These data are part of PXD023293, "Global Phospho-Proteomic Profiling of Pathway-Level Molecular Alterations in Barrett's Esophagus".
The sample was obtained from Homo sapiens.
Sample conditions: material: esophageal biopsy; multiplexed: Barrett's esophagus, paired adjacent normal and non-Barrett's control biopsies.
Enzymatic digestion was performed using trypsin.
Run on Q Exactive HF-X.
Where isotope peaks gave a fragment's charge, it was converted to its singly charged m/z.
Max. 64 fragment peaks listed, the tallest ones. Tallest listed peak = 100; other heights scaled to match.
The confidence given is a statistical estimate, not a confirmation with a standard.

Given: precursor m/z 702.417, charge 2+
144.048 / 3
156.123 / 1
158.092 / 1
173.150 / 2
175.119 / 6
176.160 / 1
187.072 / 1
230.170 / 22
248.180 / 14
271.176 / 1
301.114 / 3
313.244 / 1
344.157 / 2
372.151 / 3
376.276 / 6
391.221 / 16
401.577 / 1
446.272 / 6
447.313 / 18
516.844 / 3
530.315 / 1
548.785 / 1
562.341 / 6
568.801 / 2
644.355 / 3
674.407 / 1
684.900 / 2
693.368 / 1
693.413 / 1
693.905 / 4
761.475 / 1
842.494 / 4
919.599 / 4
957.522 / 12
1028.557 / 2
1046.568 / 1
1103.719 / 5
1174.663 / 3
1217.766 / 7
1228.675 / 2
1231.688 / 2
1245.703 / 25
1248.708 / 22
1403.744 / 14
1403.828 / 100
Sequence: GENALK(tmt)DAK(tmt) - very high, 99%
Modifications: a TMT 6/10/11-plex tag on K6 and a TMT 6/10/11-plex tag on K9
Chemical formula: C55[13C]8H108N14[15N]2O19
Backbone bonds with an ion: 7 of 8
Protein: Keratin, type II cytoskeletal 1 (KRT1, P04264)
Measured neutral mass: 1402.819 Da
Fragment matches:
m/z 1403.828: p
m/z 230.170: cleaved tag
m/z 447.313: y2
m/z 957.522: b7
m/z 1217.766: y7
m/z 376.276: y1
m/z 562.341: y3
m/z 1103.719: y6
m/z 693.905: p-NH3^2+
m/z 919.599: y4
m/z 842.494: b6
m/z 301.114: b3
m/z 516.844: y5^2+
m/z 372.151: b4
m/z 1028.557: b8
m/z 344.157: a4
m/z 693.413: p-H2O^2+
m/z 187.072: b2